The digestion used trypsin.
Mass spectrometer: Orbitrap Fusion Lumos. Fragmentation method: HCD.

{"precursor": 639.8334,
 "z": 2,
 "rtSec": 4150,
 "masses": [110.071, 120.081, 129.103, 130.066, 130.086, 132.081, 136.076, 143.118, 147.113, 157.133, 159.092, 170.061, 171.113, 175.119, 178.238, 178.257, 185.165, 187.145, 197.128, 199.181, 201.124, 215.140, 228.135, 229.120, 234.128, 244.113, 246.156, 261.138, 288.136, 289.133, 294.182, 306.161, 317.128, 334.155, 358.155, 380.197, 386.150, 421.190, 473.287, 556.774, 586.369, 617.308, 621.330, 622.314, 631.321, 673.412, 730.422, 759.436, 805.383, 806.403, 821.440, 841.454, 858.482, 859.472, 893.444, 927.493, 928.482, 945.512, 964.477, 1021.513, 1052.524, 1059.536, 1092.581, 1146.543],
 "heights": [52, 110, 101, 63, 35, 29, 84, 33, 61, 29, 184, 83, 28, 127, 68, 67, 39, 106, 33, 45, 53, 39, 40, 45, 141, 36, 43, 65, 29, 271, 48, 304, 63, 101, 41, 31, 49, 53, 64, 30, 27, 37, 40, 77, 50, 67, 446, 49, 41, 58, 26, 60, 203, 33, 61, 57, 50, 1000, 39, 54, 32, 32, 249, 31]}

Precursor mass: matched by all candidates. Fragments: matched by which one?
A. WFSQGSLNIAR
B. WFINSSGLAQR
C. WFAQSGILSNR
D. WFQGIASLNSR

Answer: A

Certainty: secure
Annotated peaks:
120.08	immonium F
159.09	immonium W
175.12	y1
201.12	int SL
228.14	int LN
246.16	y2
306.16	a2
334.16	b2
421.19	b3
473.29	y4
586.37	y5
631.32	precursor-NH3++
730.42	y7
841.45	y8-NH3
858.48	y8
927.49	y9-H2O
928.48	y9-NH3
945.51	y9
1092.58	y10